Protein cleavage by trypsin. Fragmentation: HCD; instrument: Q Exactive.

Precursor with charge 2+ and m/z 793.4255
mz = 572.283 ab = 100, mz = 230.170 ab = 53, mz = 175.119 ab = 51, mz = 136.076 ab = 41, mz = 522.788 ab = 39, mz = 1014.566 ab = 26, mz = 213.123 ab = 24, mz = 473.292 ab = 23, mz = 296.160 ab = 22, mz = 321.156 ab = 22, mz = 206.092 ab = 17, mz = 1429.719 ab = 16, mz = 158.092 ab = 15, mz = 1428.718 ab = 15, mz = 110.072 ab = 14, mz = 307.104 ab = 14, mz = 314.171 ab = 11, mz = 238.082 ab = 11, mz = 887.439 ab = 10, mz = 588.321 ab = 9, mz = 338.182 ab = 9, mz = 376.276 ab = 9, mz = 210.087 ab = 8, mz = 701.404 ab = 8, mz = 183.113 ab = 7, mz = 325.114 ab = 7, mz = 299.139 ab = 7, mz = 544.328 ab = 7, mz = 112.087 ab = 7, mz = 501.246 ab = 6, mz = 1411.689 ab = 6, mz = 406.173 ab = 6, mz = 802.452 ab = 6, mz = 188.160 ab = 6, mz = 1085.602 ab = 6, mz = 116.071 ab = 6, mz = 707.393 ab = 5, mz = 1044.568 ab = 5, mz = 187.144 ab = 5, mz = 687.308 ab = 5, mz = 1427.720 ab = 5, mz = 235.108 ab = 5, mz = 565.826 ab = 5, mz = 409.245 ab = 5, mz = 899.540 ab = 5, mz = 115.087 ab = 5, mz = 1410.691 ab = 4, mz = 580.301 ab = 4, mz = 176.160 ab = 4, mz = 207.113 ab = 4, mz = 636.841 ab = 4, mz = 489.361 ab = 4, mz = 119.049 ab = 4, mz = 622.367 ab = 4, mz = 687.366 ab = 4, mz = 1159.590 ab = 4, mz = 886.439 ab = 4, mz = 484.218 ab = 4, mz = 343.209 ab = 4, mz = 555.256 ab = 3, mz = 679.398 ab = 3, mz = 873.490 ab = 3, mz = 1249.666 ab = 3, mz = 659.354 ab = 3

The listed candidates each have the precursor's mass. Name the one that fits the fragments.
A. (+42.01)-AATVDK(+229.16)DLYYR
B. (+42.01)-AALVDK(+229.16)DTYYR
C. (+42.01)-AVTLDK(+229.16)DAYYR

(+42.01)-AVTLDK(+229.16)DAYYR, option C. b and y ions matched to peaks: 4 for A, 4 for B and 16 for C.

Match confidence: confident
Fragment annotation:
y(4)	572.283
cleaved tag	230.170
y(1)	175.119
immonium Y	136.076
y(6)^2	522.788
b(7)	1014.566
b(2)	213.123
int DK(+229.16)	473.292
b(3)-18	296.160
y(2)-17	321.156
y(1)-17	158.092
b(3)	314.171
int DK(+229.16)D	588.321
y(2)	338.182
int LDK(+229.16)D	701.404
int K(+229.16)DA	544.328
immonium R-17	112.087
y(3)	501.246
b(8)	1085.602
int K(+229.16)DAY	707.393
y(6)	1044.568
y(5)	687.308
int AY	235.108
b(4)-18	409.245
b(6)	899.540
y(7)^2	580.301
int AY-28	207.113
y(8)^2	636.841
y(9)^2	687.366
y(7)	1159.590
y(3)-17	484.218
y(4)-17	555.256
int DK(+229.16)DA	659.354